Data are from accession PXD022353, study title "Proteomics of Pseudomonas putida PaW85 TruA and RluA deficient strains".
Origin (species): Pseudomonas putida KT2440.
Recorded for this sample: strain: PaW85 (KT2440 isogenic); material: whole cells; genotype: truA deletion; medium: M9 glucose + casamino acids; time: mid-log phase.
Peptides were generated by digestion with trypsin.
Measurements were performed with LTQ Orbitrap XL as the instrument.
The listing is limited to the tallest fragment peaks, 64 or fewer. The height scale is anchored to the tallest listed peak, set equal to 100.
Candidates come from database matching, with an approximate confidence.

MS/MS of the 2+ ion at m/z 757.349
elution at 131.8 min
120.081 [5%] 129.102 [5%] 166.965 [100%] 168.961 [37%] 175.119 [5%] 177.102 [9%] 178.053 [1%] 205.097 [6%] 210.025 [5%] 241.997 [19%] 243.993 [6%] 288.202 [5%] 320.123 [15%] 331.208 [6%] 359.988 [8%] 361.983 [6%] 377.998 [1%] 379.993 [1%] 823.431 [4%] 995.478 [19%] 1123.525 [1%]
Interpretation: GFDAQGDTYLDGVR - 0.99
Mods: none
Chemical formula: C65H96N18O24
Intensity explained: 27%
Backbone bonds with an ion: 7 of 13
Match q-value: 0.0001
Protein's organism: Pseudomonas putida
Neutral mass: 1512.683 Da
Stretches of unproven order: G1-F2, G6-D7, T8-D11, G12-V13
Fragment assignments: 175.119 y1; 331.208 y3; 823.431 y7; 995.478 y9; 1123.525 y10; 205.097 b2; 320.123 b3; 177.102 a2; 120.081 immonium F